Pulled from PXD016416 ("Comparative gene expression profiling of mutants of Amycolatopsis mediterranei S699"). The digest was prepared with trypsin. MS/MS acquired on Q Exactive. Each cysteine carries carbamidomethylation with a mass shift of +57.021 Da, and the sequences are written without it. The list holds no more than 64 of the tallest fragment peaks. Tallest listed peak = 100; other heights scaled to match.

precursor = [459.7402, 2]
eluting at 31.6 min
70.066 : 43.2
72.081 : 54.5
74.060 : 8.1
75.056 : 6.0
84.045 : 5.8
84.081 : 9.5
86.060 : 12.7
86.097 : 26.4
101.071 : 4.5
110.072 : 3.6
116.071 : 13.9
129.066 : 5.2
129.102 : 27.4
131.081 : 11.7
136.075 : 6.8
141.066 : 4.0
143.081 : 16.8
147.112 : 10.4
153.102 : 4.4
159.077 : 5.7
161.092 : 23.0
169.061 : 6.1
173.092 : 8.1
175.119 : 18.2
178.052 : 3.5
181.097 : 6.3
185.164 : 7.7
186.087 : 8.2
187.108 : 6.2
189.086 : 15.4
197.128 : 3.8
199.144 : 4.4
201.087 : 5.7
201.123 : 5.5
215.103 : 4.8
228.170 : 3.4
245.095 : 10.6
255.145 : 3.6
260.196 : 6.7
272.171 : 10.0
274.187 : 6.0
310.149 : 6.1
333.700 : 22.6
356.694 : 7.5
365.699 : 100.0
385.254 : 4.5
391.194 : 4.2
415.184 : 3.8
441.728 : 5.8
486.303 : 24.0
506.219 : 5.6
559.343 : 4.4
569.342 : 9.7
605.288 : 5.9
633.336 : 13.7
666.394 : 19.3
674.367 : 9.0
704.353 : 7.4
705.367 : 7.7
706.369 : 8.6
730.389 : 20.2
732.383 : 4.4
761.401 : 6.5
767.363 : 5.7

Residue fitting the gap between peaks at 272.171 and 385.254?
The gap is 113.083, which matches leucine or isoleucine (L/I), residue mass 113.084.

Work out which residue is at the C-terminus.
R (arginine).

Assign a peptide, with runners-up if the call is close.
1. STPM(ox)TLPR, probability 0.99

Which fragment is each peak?
70.07 is Imm-P; 74.06 is Imm-T; 86.10 is Imm-L/I; 161.09 is a2; 175.12 is y1; 189.09 is b2; 245.10 is int. PM(ox); 255.15 is y2-NH3; 272.17 is y2; 333.70 is y6-CH4SO++; 356.69 is y6-H2O++; 365.70 is y6++; 385.25 is y3; 486.30 is y4; 569.34 is y5-CH4SO; 633.34 is y5; 666.39 is y6-CH4SO; 730.39 is y6
Likely also present: VDVVDTDR [z=2] - 215.10 is b2; 391.19 is y3; 506.22 is y4; 605.29 is y5; 704.35 is y6